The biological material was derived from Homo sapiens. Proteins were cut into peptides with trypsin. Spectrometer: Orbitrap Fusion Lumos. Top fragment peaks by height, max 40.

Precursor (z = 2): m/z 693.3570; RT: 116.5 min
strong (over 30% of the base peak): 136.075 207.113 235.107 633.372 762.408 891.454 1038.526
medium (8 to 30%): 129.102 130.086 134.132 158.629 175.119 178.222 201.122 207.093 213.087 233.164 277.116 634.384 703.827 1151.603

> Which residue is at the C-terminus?
That is arginine (R).

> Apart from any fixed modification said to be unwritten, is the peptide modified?
Nope.

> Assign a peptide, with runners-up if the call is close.
AYIFEEPFTIR
How sure: firm

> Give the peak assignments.
  175.12 y1
  633.37 y5
  762.41 y6
  891.45 y7
  1038.53 y8
  1151.60 y9
  235.11 b2
  207.11 a2
  277.12 int. FE
  136.08 imm Y

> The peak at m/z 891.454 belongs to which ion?
m/z 891.454 corresponds to y7, i.e. the last 7 residues (EEPFTIR), charge 1+.

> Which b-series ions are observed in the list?
b2.